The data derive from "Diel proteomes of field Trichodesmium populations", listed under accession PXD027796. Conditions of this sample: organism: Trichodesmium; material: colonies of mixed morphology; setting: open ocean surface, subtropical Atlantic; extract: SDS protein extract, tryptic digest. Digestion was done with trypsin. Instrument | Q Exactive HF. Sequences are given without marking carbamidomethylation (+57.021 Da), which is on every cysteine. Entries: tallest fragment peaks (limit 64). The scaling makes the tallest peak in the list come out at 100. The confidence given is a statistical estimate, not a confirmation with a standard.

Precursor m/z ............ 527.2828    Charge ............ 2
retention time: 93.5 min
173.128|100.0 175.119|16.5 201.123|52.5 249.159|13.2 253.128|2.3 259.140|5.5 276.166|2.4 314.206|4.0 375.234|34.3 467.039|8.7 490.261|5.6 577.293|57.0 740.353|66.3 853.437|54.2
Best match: SLLYSDVTR [high]
Chemical formula: C46H76N12O16
Calculated monoisotopic mass: 1052.5502 Da
Precursor mass error: +0.8 ppm
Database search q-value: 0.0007
Measured neutral mass: 1052.551 Da
Fragment assignments:
173.128 a2
175.119 y1
201.123 b2
259.140 y2-NH3
276.166 y2
314.206 b3
375.234 y3
490.261 y4
577.293 y5
740.353 y6
853.437 y7